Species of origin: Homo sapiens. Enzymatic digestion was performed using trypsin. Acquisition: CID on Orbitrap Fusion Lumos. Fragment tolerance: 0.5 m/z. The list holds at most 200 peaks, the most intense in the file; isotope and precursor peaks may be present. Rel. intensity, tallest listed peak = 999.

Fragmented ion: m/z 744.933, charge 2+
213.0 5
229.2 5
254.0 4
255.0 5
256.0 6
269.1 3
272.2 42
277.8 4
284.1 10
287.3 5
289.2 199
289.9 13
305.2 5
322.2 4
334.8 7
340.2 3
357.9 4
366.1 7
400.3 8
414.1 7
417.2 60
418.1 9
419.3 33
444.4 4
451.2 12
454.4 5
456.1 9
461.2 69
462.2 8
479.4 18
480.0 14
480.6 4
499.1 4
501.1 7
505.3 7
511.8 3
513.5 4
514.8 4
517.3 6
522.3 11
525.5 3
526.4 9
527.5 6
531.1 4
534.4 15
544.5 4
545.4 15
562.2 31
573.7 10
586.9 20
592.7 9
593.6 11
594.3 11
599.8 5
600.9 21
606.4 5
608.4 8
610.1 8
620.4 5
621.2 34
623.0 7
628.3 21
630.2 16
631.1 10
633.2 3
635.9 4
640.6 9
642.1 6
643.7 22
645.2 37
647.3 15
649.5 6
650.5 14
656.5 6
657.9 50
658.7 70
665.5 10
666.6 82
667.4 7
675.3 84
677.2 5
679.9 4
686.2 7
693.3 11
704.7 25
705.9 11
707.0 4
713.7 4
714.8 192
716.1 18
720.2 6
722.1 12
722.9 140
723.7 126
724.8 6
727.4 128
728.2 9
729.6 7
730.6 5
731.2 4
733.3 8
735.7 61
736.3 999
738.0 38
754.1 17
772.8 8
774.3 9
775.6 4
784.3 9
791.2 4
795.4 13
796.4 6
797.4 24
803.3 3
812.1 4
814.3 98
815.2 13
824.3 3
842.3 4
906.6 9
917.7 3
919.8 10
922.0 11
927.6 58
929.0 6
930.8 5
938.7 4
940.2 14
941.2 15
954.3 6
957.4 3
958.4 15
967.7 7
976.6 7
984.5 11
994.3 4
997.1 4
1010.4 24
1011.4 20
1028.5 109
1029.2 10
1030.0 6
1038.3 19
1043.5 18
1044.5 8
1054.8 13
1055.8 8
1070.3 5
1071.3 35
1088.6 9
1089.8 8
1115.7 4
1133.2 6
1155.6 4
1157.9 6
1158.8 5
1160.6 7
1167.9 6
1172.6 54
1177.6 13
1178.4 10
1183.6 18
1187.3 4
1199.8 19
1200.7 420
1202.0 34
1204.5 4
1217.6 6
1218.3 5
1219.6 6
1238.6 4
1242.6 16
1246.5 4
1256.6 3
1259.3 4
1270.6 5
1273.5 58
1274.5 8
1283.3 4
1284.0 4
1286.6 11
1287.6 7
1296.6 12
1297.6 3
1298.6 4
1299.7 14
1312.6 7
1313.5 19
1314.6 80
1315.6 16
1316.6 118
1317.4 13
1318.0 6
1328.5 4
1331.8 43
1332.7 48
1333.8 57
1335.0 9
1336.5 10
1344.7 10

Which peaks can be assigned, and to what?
{"289.2": "y2", "461.2": "b1", "462.2": "b1 isotope", "562.2": "b2", "600.9": "b7^2+", "675.3": "b3", "736.3": "precursor-18^2+", "797.4": "y6-17", "814.3": "y6", "815.2": "y6 isotope", "927.6": "y7", "1010.4": "y8-18", "1028.5": "y8", "1172.6": "a7", "1200.7": "b7", "1314.6": "b8", "1315.6": "b8 isotope"}

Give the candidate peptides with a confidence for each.
  [+304.2071]-RTIPWLENR (near certain)